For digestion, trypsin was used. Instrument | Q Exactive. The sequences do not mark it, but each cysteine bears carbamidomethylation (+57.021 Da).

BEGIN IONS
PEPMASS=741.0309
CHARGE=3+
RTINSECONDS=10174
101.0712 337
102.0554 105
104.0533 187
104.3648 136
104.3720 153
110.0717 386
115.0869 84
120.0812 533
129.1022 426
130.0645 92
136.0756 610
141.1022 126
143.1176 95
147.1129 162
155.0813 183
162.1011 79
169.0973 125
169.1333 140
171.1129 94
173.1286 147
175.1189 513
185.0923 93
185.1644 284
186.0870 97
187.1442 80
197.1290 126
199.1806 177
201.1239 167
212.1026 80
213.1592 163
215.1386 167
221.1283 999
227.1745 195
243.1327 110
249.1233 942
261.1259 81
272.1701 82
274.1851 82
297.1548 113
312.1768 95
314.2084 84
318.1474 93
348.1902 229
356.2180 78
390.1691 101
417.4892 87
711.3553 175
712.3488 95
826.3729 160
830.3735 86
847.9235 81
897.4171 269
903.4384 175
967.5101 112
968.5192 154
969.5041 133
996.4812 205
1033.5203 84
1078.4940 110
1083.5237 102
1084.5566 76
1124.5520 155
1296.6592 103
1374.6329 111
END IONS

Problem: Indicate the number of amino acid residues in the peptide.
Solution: The peptide has 20 residues.

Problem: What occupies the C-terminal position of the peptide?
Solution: Arginine, R.

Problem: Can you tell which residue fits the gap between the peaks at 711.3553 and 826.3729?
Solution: Delta = 115.0176; match: aspartate (D) (residue mass 115.0269).

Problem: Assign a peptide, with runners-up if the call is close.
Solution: TFVLTPGMSYQVADQAEAHR, 0.99

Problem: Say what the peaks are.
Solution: a2 221.1283, b2 249.1233, Y immonium 136.0756, F immonium 120.0812, y1 175.1189, H immonium 110.0717, Q immonium 101.0712, int. VL-CO 185.1644, y8 897.4171, b3 348.1902, y9 996.4812, M immonium 104.0533, int. PG 155.0813, y6 711.3553, int. LT 215.1386, int. VL 213.1592, y7 826.3729, y10 1124.5520, int. LT-H2O 197.1290, y12 1374.6329, E immonium 102.0554, int. VA-CO 143.1176, y2 312.1768, int. VA 171.1129, y15^2+ 830.3735, int. VLT 314.2084, int. LT-CO 187.1442

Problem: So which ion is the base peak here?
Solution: m/z 221.1283 is a2: the first 2 residues (TF), charge 1+, minus CO.

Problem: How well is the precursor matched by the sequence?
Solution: +3.4 ppm, based on a calculated m/z of 741.0284.

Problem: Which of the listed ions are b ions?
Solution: b2 and b3.